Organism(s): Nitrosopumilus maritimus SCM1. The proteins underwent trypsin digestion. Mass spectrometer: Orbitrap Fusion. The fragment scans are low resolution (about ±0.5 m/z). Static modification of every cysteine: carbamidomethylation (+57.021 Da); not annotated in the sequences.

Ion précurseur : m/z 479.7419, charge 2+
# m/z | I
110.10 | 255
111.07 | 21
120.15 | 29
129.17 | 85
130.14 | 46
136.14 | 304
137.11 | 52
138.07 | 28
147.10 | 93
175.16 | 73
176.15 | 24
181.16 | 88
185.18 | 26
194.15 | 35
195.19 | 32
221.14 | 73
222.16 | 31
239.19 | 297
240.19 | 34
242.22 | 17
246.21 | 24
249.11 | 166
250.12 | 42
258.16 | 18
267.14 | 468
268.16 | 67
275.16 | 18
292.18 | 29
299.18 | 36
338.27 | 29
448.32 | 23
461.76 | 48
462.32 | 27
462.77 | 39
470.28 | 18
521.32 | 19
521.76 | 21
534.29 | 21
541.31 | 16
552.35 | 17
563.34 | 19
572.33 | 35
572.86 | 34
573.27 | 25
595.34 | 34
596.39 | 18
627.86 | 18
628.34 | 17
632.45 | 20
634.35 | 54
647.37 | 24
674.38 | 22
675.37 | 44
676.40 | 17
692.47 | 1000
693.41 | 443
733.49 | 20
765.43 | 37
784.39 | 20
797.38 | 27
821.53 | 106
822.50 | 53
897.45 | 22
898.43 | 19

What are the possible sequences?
{"HEPGSLYR": "confident"}

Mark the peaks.
136.14 = imm(Y) | 175.16 = y1 | 239.19 = a2 | 249.11 = b2-H2O | 267.14 = b2 | 338.27 = y2 | 595.34 = y5 | 596.39 = y5 isotope | 674.38 = y6-H2O | 675.37 = y6-NH3 | 676.40 = y6-NH3 isotope | 692.47 = y6 | 693.41 = y6 isotope | 784.39 = b7 | 821.53 = y7 | 822.50 = y7 isotope

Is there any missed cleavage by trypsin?
No missed sites.

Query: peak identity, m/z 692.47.
m/z 692.47 = y6; the last 6 residues (PGSLYR), charge 1+.